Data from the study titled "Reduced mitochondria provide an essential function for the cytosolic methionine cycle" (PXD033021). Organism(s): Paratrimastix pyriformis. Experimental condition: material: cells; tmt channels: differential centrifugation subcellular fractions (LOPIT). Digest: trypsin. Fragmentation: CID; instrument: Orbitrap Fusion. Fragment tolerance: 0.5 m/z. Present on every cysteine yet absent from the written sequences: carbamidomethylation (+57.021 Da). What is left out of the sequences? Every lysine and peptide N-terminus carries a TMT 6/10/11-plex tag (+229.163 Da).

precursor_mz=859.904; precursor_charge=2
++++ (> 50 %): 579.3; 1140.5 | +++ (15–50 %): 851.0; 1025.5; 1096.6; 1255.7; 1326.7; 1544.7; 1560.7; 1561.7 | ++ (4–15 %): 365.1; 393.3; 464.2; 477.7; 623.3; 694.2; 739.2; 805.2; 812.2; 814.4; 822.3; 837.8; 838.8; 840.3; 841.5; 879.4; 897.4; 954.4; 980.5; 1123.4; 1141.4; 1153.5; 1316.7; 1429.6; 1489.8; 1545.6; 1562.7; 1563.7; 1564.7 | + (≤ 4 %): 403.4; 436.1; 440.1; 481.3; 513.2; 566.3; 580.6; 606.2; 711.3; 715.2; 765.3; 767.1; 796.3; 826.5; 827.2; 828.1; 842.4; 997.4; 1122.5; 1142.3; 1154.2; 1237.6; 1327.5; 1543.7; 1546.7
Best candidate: YADCTGGAAGYIDR (confidence 0.99)
Modified residues: only the fixed ones
Intensity explained: 75%
Backbone bonds with an ion: 13 of 13
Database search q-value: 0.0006
From protein: Heparan-alpha-glucosaminide N-acetyltransferase (PAPYR_8282, A0ABQ8UAY2)
Residues: 434-447
Species: Paratrimastix pyriformis
Fragment assignments: b3 579.3, y11 1140.5, b13 1544.7, y13 1326.7, precursor-H2O²⁺ 851.0, y12 1255.7, b9 1096.6, b8 1025.5, y11 iso1 1141.4, b1 393.3, b2 464.2, b11 1316.7, b10 1153.5, b5-H2O or y8 822.3, y10 980.5, y9 or b6-H2O 879.4, b12 1429.6, b7 954.4, y5 623.3, b4 739.2, b5 840.3, b13 iso1 1545.6, y11-NH3 1123.4, b6 897.4, y6 694.2, a4 711.3, a8 997.4, y4 566.3, y12-H2O 1237.6, y7 765.3, y13 iso1 1327.5, y11-H2O 1122.5, y5-NH3 606.2